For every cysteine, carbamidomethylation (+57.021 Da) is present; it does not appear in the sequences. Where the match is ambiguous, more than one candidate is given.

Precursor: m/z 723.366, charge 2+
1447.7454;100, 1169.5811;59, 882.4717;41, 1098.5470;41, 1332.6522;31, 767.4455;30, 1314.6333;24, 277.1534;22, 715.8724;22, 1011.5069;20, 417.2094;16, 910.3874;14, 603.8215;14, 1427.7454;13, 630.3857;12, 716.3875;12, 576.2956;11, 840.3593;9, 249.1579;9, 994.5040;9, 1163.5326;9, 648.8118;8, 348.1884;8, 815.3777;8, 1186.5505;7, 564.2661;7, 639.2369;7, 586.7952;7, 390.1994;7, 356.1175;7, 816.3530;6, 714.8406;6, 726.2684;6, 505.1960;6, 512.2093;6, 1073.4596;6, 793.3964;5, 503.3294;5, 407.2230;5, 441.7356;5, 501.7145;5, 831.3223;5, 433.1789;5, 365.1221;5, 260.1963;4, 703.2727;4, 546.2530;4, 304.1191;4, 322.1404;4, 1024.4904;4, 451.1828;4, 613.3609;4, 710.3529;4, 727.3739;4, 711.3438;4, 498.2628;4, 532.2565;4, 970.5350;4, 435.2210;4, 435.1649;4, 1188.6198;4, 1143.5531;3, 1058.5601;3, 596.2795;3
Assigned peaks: 260.1963 [y2] | 630.3857 [y5] | 767.4455 [y6] | 882.4717 [y7] | 441.7356 [y7^2] | 1011.5069 [y8] | 1098.5470 [y9] | 1169.5811 [y10] | 1332.6522 [y11] | 277.1534 [b2] | 348.1884 [b3] | 435.2210 [b4] | 564.2661 [b5] | 816.3530 [b7] | 1073.4596 [b9] | 1186.5505 [b10] | 613.3609 [y5-NH3] | 576.2956 [y10-H2O^2] | 1314.6333 [y11-H2O] | 417.2094 [b4-H2O] | 546.2530 [b5-H2O] | 249.1579 [a2] | 714.8406 [prec-NH3^2] | 322.1404 [internal-YAS] | 451.1828 [internal-YASE]
Top hit: LYASEN(+0.98)HQEILK
ID confidence: confident
Other contenders: n/a
Modifications: deamidation on N6; Chemical formula: C64H100N16O22; Calculated monoisotopic mass: 1444.7198 Da

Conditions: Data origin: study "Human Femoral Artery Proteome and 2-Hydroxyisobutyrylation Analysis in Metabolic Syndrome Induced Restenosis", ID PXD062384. The biological material was derived from Homo sapiens. Digestion enzyme: trypsin. Spectra from timsTOF Pro. The software merged each recognised isotope cluster into one peak at charge 1.